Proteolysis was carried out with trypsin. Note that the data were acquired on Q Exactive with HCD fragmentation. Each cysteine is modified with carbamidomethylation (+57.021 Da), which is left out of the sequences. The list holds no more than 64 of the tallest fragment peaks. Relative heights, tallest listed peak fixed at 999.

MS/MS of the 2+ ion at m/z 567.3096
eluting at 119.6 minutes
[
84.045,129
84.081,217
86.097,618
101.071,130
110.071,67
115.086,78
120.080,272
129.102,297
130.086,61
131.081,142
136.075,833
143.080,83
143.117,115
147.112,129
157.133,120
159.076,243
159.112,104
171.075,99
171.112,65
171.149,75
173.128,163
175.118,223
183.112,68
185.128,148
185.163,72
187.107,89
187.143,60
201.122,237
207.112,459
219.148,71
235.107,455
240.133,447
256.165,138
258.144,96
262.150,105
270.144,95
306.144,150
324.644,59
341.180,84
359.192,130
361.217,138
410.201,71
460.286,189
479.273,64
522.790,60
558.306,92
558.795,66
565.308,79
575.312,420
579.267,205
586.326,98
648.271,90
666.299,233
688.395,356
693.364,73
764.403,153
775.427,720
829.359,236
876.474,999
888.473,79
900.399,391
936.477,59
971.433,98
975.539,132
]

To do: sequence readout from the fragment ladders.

The precursor at m/z 567.3096, charge 2+, has a neutral mass of 1132.605 Da.

From the C-terminus, the y series, with water plus one proton (19.018) as its origin:
y1 175.118: +156.100 = R
y2 262.150: +87.032 = S
y3 361.217: +99.067 = V
y4 460.286: +99.069 = V
y5 575.312: +115.026 = D
y6 688.395: +113.083 = L/I
y7 775.427: +87.032 = S
y8 876.474: +101.047 = T
y9 975.539: +99.065 = V
Remainder from the last y ion to MH+: 158.07 = perhaps A + S, or G + T (order unknown)

b ladder, read from the N-terminal end, beginning with a proton (1.007):
b2 159.076: +158.069 = perhaps A + S, or G + T (order unknown)
b3 258.144: +99.068 = V
b4 359.192: +101.048 = T

These steps get as far as {158.069}VTSLDVVSR, leaving the gaps open. Leu and Ile weigh the same, so both are written L.

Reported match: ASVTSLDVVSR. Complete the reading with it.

AS weighs 158.069, for the gap of 158.069.
Peptide mass: 1132.609 Da (calculated).

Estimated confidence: 99%
Fragment ions: {"imm L/I": 86.097, "a2": 131.081, "b2": 159.076, "SV-CO internal": 159.112, "VT-CO internal": 173.128, "y1": 175.118, "VT-H2O internal": 183.112, "SV internal": 187.107, "VT internal": 201.122, "b3-H2O": 240.133, "b3": 258.144, "y2": 262.150, "b4-H2O": 341.180, "b4": 359.192, "y3": 361.217, "y4": 460.286, "y9-H2O 2+": 479.273, "y10-H2O 2+": 522.790, "parent-H2O 2+": 558.306, "parent-NH3 2+": 558.795, "y5": 575.312, "y6": 688.395, "y7": 775.427, "y8": 876.474, "y9": 975.539}
Looks chimeric with: YAAYSPCFR/2 at m/z 567.75, with b2 235.107, b3 306.144, y4 579.267, y5 666.299, y6 829.359, y7 900.399, y8 971.433